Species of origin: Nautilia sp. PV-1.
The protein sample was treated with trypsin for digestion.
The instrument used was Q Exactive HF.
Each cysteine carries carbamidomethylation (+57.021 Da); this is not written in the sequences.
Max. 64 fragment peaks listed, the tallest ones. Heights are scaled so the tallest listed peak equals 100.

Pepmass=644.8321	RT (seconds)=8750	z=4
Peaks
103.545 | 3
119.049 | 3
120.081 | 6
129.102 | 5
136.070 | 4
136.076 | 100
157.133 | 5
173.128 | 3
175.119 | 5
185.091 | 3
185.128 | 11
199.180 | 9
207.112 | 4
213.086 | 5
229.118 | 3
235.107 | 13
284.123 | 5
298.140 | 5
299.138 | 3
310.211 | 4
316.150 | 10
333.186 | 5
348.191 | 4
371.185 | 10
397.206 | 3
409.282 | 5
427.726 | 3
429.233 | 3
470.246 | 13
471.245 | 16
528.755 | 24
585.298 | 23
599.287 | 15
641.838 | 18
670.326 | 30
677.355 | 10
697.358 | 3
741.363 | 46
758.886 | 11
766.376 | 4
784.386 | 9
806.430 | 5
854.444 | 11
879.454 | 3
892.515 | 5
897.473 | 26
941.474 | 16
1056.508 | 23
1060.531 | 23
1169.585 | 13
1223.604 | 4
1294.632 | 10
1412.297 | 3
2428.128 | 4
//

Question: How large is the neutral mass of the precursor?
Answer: Applying (m/z − 1.00728) × 4 yields 2575.299 Da.

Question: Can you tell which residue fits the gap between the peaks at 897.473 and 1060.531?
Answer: A difference of 163.058 is observed; it matches tyrosine (Y), residue mass 163.063.

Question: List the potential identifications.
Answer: KYIEYSLYYALLDSLAAEHSAR - confident

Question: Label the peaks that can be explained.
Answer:
Imm-Y: 136.08
AL-CO internal: 157.13
y1: 175.12
AL internal: 185.13
YA-CO internal: 207.11
LD internal: 229.12
YA internal: 235.11
LDS-H2O internal: 298.14
LDS internal: 316.15
y3: 333.19
YAL internal: 348.19
y7++: 371.19
y8++: 427.73
LLDS internal: 429.23
y4: 470.25
y9++: 471.25
y10++: 528.76
y11++: 585.30
y5: 599.29
y12++: 641.84
y6: 670.33
y13++: 677.36
b5: 697.36
y7: 741.36
y14++: 758.89
b6-H2O: 766.38
b6: 784.39
y8: 854.44
b7-H2O: 879.45
b7: 897.47
y9: 941.47
y10: 1056.51
b8: 1060.53
y11: 1169.59
b9: 1223.60
b10: 1294.63

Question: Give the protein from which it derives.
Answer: ATP synthase gamma chain (atpG, B9L7Y6, Nautilia profundicola), residues 225 to 246.